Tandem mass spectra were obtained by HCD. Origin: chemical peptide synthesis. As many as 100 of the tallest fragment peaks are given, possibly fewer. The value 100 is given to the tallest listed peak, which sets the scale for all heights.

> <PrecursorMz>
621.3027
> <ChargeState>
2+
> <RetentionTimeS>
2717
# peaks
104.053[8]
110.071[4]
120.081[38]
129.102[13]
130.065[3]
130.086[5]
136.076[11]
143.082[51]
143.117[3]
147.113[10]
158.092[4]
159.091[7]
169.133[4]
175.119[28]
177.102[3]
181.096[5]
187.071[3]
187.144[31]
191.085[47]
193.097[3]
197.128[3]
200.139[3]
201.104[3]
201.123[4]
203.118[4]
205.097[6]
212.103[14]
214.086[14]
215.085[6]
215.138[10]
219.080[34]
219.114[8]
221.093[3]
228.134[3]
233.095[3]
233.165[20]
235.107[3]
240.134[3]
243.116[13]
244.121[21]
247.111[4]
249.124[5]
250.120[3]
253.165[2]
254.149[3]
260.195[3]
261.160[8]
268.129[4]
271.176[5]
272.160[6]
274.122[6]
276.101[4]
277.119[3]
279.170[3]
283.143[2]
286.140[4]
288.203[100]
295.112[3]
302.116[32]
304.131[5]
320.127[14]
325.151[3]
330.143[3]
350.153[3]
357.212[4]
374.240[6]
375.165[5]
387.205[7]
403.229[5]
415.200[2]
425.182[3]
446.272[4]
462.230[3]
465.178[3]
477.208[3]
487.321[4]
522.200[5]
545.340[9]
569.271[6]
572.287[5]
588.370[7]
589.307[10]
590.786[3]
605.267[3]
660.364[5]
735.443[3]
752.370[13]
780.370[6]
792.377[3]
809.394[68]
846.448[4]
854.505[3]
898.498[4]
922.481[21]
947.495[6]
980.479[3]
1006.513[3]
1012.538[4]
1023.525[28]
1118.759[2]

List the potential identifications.
SMTLGYWDIR
Probability: 99%

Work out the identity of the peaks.
104.05 imm. M, 136.08 imm. Y, 158.09 y1-NH3, 159.09 imm. W, 175.12 y1, 187.14 int. TL-CO, 191.09 a2, 193.10 int. GY-CO, 197.13 int. TL-H2O, 215.09 int. MT-H2O, 215.14 int. TL, 219.08 b2, 221.09 int. GY, 233.10 int. MT, 254.15 int. TLG-H2O, 271.18 y2-NH3, 272.16 int. TLG, 288.20 y2, 302.12 b3-H2O, 320.13 b3, 350.15 int. YW, 403.23 y3, 415.20 b4-H2O, 465.18 int. YWD, 522.20 int. GYWD, 569.27 y9-NH3²⁺, 572.29 y4-NH3, 589.31 y4, 752.37 y5, 809.39 y6, 922.48 y7, 1023.53 y8

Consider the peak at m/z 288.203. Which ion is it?
Peak at m/z 288.203, assigned y2: the last 2 residues (IR), charge 1+.

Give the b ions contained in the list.
b2 and b3.

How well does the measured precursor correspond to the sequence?
Theoretical m/z = 621.3028, thus error = -0.2 ppm.